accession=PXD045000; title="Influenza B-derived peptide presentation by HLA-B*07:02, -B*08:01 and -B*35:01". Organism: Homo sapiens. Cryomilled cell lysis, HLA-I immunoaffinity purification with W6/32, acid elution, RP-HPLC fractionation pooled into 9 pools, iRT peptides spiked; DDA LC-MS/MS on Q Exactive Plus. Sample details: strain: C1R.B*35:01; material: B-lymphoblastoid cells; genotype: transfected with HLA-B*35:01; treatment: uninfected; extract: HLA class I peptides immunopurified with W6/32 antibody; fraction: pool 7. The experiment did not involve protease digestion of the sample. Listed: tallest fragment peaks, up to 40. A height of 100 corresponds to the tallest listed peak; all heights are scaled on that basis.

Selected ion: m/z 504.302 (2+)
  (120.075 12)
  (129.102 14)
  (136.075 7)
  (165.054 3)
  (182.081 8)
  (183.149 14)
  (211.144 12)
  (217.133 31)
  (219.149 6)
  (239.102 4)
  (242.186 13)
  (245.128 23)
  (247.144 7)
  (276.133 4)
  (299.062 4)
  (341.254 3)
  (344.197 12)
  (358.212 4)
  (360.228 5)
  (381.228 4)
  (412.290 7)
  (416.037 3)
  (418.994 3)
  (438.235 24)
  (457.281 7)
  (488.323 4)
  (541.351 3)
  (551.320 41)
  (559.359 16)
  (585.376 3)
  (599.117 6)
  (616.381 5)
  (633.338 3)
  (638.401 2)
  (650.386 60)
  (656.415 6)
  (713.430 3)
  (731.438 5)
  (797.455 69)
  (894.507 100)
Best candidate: LPFVLKAGY
Estimated confidence: 99%
PTMs: none
Chemical formula: C51H78N10O11
Monoisotopic mass: 1006.5852 Da
Share of listed intensity explained: 84%
Bonds covered: 7 of 8
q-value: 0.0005
Protein's organism: Homo sapiens
Order taken from the database: K6-A7
Matched peaks: 136.075 -> imm Y | 182.081 -> y1 | 183.149 -> a2 | 211.144 -> b2 | 217.133 -> int(PF-CO) | 219.149 -> int(FV-CO) | 239.102 -> y2 | 242.186 -> int(LK) | 245.128 -> int(PF) | 247.144 -> int(FV) | 341.254 -> int(VLK) | 344.197 -> int(PFV) | 358.212 -> b3 | 360.228 -> int(FVL) | 412.290 -> int(VLKA) | 438.235 -> y4 | 457.281 -> b4 | 488.323 -> int(FVLK) | 551.320 -> y5 | 585.376 -> int(PFVLK) | 650.386 -> y6 | 656.415 -> int(PFVLKA) | 797.455 -> y7 | 894.507 -> y8